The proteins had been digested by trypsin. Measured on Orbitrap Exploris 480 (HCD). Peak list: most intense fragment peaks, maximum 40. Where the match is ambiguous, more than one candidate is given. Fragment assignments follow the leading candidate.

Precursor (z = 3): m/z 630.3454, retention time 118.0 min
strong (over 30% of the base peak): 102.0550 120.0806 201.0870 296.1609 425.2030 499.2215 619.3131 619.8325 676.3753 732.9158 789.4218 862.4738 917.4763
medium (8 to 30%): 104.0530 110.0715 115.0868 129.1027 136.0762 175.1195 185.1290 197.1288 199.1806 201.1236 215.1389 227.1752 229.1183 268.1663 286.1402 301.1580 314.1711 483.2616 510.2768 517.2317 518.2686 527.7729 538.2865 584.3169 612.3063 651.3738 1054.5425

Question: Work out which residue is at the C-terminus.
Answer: Arginine, written R.

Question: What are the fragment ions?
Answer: 102.0550 imm. E, 110.0715 imm. H, 175.1195 y1, 185.1290 int(IA), 197.1288 a2, 199.1806 int(IL-CO), 201.0870 int(AE), 215.1389 int(LT), 227.1752 int(IL), 268.1663 a3, 296.1609 b3, 301.1580 y6-H2O^2+, 314.1711 int(IAE), 425.2030 b4, 518.2686 y5, 527.7729 y10^2+, 538.2865 b5, 584.3169 y11^2+, 619.3131 y6, 619.8325 y12^2+, 651.3738 b6, 676.3753 y13^2+, 732.9158 y14^2+, 789.4218 y8, 917.4763 y9, 1054.5425 y10

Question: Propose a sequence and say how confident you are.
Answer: [Gln->pyro-Glu]-QIAEILALHQGLTGQSAR, probability 99%